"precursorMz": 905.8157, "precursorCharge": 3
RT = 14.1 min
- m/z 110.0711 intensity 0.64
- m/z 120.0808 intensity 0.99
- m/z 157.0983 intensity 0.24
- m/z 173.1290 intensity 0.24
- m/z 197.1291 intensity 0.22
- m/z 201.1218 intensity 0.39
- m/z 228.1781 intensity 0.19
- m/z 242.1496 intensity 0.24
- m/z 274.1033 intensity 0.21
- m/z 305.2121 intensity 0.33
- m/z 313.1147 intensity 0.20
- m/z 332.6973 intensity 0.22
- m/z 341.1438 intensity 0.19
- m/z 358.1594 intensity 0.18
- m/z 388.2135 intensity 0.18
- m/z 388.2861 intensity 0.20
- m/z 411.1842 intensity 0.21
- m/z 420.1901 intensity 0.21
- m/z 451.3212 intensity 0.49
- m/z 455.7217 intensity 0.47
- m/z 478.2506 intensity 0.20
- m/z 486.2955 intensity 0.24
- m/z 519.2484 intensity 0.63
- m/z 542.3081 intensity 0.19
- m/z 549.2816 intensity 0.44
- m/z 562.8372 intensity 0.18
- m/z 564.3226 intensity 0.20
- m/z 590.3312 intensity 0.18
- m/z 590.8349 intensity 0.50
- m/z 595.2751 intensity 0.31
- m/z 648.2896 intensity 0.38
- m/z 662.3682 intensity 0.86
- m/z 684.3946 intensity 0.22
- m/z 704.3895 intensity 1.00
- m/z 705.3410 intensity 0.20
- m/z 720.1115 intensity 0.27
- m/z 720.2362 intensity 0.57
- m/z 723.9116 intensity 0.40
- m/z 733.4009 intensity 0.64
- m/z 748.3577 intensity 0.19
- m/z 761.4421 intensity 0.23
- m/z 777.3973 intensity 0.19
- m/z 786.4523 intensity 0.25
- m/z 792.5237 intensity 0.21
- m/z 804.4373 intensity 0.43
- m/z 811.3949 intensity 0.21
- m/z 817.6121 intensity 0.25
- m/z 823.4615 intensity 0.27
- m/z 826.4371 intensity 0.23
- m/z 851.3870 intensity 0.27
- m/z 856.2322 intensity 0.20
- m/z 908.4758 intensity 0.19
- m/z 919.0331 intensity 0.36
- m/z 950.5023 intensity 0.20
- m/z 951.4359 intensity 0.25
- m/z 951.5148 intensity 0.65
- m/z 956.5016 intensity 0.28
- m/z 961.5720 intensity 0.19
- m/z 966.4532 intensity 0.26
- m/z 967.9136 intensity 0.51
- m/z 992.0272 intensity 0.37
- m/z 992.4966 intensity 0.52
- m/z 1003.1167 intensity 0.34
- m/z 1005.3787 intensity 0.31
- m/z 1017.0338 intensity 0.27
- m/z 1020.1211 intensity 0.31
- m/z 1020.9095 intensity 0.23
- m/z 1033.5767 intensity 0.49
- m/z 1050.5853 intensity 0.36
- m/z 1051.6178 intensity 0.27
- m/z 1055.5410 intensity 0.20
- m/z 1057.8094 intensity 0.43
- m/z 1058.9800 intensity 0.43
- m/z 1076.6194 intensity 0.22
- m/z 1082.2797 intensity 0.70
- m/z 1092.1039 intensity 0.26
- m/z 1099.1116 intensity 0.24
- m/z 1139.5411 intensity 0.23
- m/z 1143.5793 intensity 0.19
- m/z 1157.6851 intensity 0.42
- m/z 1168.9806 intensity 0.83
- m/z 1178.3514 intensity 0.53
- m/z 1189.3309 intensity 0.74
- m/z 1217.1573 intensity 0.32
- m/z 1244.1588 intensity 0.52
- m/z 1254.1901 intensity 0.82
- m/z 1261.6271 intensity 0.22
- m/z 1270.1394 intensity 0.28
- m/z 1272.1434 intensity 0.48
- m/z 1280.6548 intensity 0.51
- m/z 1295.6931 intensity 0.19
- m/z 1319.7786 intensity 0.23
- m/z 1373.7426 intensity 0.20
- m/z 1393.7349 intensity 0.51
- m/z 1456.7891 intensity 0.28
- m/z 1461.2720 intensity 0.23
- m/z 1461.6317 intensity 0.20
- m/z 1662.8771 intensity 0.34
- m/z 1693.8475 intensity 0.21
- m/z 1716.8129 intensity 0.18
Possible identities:
#1 (tmtpro)-EDLAAFVEELDK(tmtpro)VESQER, probability 99%
Modified residues: a TMTpro tag on the N-terminus and a TMTpro tag on K12
Mass error: -0.3 ppm
Matched intensity: 23%
Bonds covered: 10 of 17
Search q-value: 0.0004
Protein's organism: Homo sapiens
Observed mass: 2714.425 Da
Assigned peaks:
120.0808,imm F
305.2121,tag ion
358.1594,int(VEE)
519.2484,y4
549.2816,b2
590.3312,y7++
648.2896,y5
662.3682,b3
704.3895,y9++
733.4009,b4
804.4373,b5
951.5148,b6
956.5016,y13++
992.0272,y14++
1050.5853,b7
1099.1116,b14++

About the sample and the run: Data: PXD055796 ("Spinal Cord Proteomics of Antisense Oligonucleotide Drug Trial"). The biological material was derived from Homo sapiens. Sample details: run type: fraction series; material: spinal cord tissue; extract: high-pH reversed-phase peptide fraction; fraction: 57. Enzyme: trypsin. For these measurements the instrument was Orbitrap Astral and fragmentation was done by HCD.